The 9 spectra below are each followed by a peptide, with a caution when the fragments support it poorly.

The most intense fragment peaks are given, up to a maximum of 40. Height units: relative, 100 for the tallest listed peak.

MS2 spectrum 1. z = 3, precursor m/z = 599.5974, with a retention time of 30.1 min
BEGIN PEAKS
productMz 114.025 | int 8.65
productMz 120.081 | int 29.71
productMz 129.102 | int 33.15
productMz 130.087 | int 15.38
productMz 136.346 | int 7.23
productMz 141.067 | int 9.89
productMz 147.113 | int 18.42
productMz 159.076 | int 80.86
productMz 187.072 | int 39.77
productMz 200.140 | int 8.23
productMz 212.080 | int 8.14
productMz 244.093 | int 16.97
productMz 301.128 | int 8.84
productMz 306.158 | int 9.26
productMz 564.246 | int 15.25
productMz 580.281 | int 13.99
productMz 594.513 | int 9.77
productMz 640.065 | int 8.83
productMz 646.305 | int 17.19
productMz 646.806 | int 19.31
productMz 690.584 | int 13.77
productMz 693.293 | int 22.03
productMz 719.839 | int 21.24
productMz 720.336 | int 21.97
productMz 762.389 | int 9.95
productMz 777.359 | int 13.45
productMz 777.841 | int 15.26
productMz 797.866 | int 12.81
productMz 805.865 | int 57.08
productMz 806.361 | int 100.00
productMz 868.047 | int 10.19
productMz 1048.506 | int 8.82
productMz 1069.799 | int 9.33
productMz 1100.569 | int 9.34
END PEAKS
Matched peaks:
- 306.158: y2 +MR
- 564.246: y4 +EE
- 693.293: y5 +E
- 806.361: y6 +L
- 1048.506: y8 +NK
- 646.305: y10^2+ +DQ
- 719.839: y11^2+ +F
- 777.359: y12^2+ +N[+0.9840]
- 805.865: y13^2+ +G
- 187.072: b2 +DA
- 244.093: b3 +G
- 580.281: y9-17^2+
- 159.076: a2
- 120.081: Imm-F
- 646.806: y10^2+ isotope
- 720.336: y11^2+ isotope
Top hit: DAGN[+0.9840]FDQNKLEEEMR
How sure: fairly high, 95%
Mods: deamidation on N4
Molecular formula: C73H113N21O30S
Calculated mass: 1795.7683 Da
Protein match: Probable ATP-dependent RNA helicase DDX46 (DDX46, Q7L014)
Residues: 147-161
Order not fixed by the main ion series: D1-A2, D6-Q7, N8-K9, M14-R15

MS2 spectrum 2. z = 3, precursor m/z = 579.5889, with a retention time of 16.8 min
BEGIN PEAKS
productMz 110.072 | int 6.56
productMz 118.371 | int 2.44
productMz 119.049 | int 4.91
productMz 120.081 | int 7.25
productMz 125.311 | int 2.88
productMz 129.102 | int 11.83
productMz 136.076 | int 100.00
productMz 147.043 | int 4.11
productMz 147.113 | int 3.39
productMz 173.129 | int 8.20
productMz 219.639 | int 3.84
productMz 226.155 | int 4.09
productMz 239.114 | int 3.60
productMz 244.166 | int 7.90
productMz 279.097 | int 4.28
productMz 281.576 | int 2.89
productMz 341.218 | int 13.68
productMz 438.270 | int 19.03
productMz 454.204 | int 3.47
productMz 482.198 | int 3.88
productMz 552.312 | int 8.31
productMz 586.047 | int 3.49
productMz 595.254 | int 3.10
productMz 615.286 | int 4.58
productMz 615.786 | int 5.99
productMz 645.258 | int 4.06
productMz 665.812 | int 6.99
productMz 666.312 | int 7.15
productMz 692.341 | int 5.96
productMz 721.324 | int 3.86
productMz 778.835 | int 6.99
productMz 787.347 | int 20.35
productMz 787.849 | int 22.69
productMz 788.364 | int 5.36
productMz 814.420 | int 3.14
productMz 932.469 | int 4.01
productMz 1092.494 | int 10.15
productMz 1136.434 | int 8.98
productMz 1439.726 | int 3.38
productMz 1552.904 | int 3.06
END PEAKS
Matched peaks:
- 147.113: y1 +K
- 244.166: y2 +P
- 341.218: y3 +P
- 438.270: y4 +P
- 219.639: y4^2+
- 552.312: y5 +N
- 1092.494: y9
- 615.286: y10^2+ +H
- 665.812: y11^2+ +T
- 787.347: y13^2+ +N[+0.9840]Q
- 279.097: b2 +YN[+0.9840]
- 645.258: b5 +QTH
- 129.102: y1-18
- 226.155: y2-18
- 721.324: y12-17^2+
- 778.835: y13-17^2+
- 239.114: TH internal
- 482.198: N[+0.9840]QTH internal
- 110.072: Imm-H
- 120.081: Imm-F
- 136.076: Imm-Y
- 615.786: y10^2+ isotope
- 666.312: y11^2+ isotope
- 787.849: y13^2+ isotope
Top hit: YN[+0.9840]QTHYDFDNPPPK
How sure: high, 99%
Mods: deamidation on N2
Molecular formula: C79H105N19O26
Calculated mass: 1735.7478 Da
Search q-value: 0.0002
Protein match: Splicing factor Cactin (CACTIN, Q8WUQ7)
Residues: 658-671
Order not fixed by the main ion series: Y6-D9

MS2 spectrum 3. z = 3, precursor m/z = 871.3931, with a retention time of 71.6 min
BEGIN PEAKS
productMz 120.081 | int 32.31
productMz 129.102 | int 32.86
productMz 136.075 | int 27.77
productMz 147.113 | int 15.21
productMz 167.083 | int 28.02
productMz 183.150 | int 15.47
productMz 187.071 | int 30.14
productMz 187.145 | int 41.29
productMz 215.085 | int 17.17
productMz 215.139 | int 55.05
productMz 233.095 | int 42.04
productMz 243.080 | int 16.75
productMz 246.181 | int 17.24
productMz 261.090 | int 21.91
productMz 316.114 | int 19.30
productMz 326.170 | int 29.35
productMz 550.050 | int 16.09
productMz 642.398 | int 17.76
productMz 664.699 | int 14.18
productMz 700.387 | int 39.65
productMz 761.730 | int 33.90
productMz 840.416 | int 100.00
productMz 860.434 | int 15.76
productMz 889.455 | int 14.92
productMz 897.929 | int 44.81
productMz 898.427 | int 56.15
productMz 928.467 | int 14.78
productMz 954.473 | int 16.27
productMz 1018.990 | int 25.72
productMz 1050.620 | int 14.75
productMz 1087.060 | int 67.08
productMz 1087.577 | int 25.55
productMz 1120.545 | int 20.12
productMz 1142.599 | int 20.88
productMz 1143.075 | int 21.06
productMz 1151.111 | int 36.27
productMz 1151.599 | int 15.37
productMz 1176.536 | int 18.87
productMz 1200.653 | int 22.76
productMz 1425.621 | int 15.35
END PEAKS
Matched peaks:
- 147.113: y1 +K
- 246.181: y2 +V
- 1120.545: y9
- 840.416: y14^2+
- 897.929: y15^2+ +D
- 954.473: y16^2+ +L
- 1018.990: y17^2+ +E
- 1176.536: y20^2+ +EGE
- 261.090: b2 +EM
- 129.102: y1-18
- 243.080: b2-18
- 233.095: a2
- 316.114: EGE internal
- 326.170: LDP internal
- 136.075: Imm-Y
- 898.427: y15^2+ isotope
Top hit: EMEGEELDPLDAYMEEVKEEVK
How sure: fairly high, 90%
Mods: none
Molecular formula: C111H174N24O44S2
Calculated mass: 2611.1557 Da
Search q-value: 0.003
Protein match: Probable ATP-dependent RNA helicase DDX46 (DDX46, Q7L014)
Residues: 219-240
Order not fixed by the main ion series: E1-M2, E3-E5, P9-Y13, M14-E20

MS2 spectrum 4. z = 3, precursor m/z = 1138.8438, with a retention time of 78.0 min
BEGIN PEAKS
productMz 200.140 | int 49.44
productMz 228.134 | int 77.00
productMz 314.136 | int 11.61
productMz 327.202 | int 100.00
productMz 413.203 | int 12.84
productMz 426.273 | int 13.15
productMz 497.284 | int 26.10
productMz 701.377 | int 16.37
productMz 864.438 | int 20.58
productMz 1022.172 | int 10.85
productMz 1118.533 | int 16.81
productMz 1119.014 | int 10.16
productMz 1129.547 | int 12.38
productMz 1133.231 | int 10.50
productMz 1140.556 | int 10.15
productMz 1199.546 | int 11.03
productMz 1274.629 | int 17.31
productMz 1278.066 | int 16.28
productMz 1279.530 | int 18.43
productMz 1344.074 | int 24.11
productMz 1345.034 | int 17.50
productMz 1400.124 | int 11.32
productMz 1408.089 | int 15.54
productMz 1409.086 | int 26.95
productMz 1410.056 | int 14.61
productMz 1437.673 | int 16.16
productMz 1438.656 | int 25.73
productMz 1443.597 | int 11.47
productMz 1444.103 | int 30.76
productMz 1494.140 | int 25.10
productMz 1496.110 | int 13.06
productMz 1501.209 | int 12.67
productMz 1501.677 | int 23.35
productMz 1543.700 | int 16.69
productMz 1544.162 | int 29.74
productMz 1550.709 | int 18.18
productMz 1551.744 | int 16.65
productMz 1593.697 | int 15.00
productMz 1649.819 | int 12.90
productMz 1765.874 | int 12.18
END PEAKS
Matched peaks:
- 497.284: y4
- 701.377: y6 +GF
- 864.438: y7 +Y
- 1274.629: y10 +C[+57.0215]HL
- 1437.673: y11 +Y
- 1649.819: y13 +VL
- 1278.066: y19^2+
- 1408.089: y21^2+ +EM
- 1443.597: y22^2+ +A
- 1494.140: y23^2+ +T
- 228.134: b2 +NL
- 327.202: b3 +V
- 426.273: b4 +V
- 200.140: a2
- 1444.103: y22^2+ isotope
Top hit: NLVVTAEMC[+57.0215]C[+57.0215]YC[+57.0215]FDVLYC[+57.0215]HLYGFPQPR at M+2
How sure: fairly high, 90%
Mods: carbamidomethylation on C9, carbamidomethylation on C10, carbamidomethylation on C12 and carbamidomethylation on C18
Molecular formula: C152H222N38O42S5
Calculated mass: 3411.5007 Da
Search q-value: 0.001
Protein match: AMMECR1-like protein (AMMECR1L, Q6DCA0)
Residues: 101-127
Order not fixed by the main ion series: N1-L2, E7-M8, C9-D14, V15-L16, C18-L20, G22-F23, P24-R27

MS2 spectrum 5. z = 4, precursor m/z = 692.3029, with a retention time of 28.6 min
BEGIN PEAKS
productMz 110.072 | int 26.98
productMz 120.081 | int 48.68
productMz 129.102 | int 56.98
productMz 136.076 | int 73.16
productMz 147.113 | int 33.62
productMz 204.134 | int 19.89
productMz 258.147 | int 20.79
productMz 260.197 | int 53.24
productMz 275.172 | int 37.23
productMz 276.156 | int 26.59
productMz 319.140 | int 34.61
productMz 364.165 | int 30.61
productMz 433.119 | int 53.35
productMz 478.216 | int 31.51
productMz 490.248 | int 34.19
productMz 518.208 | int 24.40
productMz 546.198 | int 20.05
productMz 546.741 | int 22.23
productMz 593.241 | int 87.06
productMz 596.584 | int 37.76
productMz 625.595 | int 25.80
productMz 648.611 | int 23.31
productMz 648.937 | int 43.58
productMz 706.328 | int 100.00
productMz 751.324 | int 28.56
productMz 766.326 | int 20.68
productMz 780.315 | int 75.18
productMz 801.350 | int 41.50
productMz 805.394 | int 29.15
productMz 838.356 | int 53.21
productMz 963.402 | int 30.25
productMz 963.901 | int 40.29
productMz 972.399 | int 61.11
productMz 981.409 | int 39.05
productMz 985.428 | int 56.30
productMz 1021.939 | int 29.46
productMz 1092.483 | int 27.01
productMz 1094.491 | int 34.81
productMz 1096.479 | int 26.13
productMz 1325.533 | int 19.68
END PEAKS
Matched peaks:
- 147.113: y1 +K
- 276.156: y2 +E
- 478.216: y4 +SD
- 593.241: y5 +D
- 706.328: y6 +I
- 805.394: y7 +V
- 1094.491: y10 +DSS
- 1325.533: b11
- 780.315: b13^2+ +PH
- 596.584: b15^3+ +ID
- 625.595: b16^3+ +S
- 981.409: b17^2+ +S
- 129.102: y1-18
- 258.147: y2-18
- 972.399: b17-18^2+
- 1021.939: b18-18^2+
- 110.072: Imm-H
- 136.076: Imm-Y
Top hit: C[+57.0215]GQ[-17.0265]GYHQLC[+57.0215]HTPHIDSSVIDSDEK
How sure: very low, 20%
Alternative assignments: C[+57.0215]GQGYHQ[-17.0265]LC[+57.0215]HTPHIDSSVIDSDEK (very low, 20%)

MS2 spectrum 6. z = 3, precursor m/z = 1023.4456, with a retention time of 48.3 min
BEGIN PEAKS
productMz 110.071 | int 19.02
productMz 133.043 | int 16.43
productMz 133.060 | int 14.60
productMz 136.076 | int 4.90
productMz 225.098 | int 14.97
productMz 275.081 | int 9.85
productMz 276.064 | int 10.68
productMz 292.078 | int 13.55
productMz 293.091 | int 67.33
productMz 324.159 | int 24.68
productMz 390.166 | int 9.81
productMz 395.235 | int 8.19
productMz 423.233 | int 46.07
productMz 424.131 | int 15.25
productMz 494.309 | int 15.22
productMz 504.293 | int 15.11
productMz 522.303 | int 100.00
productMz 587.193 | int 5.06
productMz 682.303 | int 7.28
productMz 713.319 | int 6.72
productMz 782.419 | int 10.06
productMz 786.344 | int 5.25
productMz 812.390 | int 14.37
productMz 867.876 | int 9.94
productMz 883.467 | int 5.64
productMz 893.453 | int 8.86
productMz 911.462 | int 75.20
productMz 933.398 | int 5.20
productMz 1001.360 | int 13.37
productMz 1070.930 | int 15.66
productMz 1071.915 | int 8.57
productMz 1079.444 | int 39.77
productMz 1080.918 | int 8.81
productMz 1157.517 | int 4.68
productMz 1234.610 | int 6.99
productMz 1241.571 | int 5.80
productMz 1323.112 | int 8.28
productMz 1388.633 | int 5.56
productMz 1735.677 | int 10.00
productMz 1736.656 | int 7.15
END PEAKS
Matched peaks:
- 133.060: y1 +N
- 293.091: y2 +C[+57.0215]
- 424.131: y3 +M
- 587.193: y4 +Y
- 1001.360: y7 +HYN
- 1079.444: y18^2+
- 225.098: b2 +HS
- 423.233: b4 +VV
- 522.303: b5 +V
- 782.419: b7 +PY
- 911.462: b8 +E
- 1234.610: b11 +PPE
- 1241.571: b22^2+
- 1323.112: b23^2+ +Y
- 1388.633: b24^2+ +M
- 275.081: y2-18
- 276.064: y2-17
- 1070.930: y18-17^2+
- 504.293: b5-18
- 893.453: b8-18
- 494.309: a5
- 883.467: a8
- 292.078: MC[+57.0215] internal
- 390.166: PYE internal
- 110.071: Imm-H
- 133.043: Imm-C(cam)
- 136.076: Imm-Y
Top hit: HSVVVPYEPPEVGSDC[+57.0215]TTIHYNYMC[+57.0215]N
How sure: fairly high, 90%
Mods: carbamidomethylation on C16 and carbamidomethylation on C25
Molecular formula: C133H194N34O44S3
Calculated mass: 3067.3150 Da
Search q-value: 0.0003
Protein match: Cellular tumor antigen p53 (TP53, P04637)
Residues: 214-239
Order not fixed by the main ion series: H1-S2, P6-Y7, P9-E11, V12-I19, H20-N22

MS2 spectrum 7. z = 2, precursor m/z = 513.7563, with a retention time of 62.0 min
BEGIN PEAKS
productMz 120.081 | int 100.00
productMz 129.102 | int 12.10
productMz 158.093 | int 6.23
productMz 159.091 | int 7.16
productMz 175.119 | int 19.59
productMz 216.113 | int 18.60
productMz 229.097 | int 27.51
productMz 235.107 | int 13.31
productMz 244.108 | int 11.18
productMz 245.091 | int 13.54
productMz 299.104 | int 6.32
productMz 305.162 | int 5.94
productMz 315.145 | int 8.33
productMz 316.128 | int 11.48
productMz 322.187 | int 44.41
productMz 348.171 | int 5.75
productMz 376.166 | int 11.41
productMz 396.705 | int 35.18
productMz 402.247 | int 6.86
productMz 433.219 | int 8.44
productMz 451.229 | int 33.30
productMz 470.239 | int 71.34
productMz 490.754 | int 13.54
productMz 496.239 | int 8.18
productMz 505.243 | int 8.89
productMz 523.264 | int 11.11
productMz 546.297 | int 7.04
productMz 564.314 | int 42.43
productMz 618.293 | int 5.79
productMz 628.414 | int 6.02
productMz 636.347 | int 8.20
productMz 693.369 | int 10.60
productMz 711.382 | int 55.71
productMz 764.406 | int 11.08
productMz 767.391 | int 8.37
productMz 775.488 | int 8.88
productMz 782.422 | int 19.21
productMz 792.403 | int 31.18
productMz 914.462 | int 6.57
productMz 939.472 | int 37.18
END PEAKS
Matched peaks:
- 175.119: y1 +R
- 322.187: y2 +F
- 451.229: y3 +E
- 564.314: y4 +L
- 711.382: y5 +F
- 782.422: y6 +A
- 245.091: b2 +N[-17.0265]F
- 316.128: b3 +A
- 158.093: y1-17
- 305.162: y2-17
- 433.219: y3-18
- 546.297: y4-18
- 693.369: y5-18
- 764.406: y6-18
- 299.104: b3-17
- 505.243: precursor-17^2+
- 120.081: Imm-F
Top hit: N[-17.0265]FAFLEFR
How sure: medium, 75%

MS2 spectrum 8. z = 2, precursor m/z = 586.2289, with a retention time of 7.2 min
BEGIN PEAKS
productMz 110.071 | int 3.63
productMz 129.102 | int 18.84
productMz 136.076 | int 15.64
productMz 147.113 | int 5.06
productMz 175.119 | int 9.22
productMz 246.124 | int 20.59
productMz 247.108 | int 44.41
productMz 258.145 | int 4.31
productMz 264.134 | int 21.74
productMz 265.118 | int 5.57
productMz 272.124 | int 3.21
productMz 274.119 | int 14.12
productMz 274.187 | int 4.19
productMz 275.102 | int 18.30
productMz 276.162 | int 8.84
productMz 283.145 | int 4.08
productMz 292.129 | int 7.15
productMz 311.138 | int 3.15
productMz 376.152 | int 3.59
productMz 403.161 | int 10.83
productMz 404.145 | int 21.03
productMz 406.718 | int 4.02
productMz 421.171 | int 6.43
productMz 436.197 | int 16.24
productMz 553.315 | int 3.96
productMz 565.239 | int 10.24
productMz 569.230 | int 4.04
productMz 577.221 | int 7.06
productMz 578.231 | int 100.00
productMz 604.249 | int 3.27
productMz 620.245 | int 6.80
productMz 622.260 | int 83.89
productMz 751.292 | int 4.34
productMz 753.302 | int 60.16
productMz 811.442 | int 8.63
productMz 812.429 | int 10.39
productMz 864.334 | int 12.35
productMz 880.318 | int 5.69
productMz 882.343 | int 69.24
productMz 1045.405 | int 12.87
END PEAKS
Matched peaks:
- 175.119: y1 +R
- 436.197: y3 +C[+57.0215]T
- 565.239: y4 +E
- 622.260: y5 +G
- 292.129: b2 +QY
- 403.161: b3 +E[-18.0106]
- 604.249: y5-18
- 751.292: y6-18
- 274.119: b2-18
- 275.102: b2-17
- 264.134: a2
- 577.221: precursor-18^2+
- 136.076: Imm-Y
Top hit: QYE[-18.0106]M[+15.9949]GEC[+57.0215]TR
How sure: low, 40%

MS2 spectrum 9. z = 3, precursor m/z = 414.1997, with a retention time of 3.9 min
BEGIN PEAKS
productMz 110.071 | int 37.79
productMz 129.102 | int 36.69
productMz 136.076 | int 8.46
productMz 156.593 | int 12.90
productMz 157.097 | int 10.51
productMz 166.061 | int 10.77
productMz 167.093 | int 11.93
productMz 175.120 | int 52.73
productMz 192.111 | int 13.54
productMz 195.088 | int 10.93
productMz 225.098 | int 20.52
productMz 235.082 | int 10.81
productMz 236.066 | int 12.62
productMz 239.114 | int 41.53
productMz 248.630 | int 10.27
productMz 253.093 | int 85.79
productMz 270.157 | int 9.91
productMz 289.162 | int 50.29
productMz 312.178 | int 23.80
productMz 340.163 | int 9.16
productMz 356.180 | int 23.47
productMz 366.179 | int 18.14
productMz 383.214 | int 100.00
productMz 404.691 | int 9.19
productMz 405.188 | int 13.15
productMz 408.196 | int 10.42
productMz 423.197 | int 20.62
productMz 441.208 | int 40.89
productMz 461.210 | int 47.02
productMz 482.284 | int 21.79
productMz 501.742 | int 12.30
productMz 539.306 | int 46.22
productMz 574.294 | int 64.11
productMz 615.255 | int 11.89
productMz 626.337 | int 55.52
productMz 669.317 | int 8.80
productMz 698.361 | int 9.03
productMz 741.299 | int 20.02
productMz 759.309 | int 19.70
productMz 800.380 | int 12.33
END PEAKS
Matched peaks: no assignments
Top hit: no peptide assigned

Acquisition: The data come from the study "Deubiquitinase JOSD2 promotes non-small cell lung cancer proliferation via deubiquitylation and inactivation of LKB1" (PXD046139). Sample source (organism): Homo sapiens. The study asks how the deubiquitinase JOSD2 promotes non-small cell lung cancer growth, and it identifies LKB1 as a substrate whose kinase activity JOSD2 suppresses. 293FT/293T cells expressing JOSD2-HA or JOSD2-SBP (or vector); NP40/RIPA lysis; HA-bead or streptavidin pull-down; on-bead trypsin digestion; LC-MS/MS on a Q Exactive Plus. Sample details: material: cell lysate affinity pull-down. Protein cleavage by trypsin. Data were collected with HCD fragmentation on Q Exactive Plus.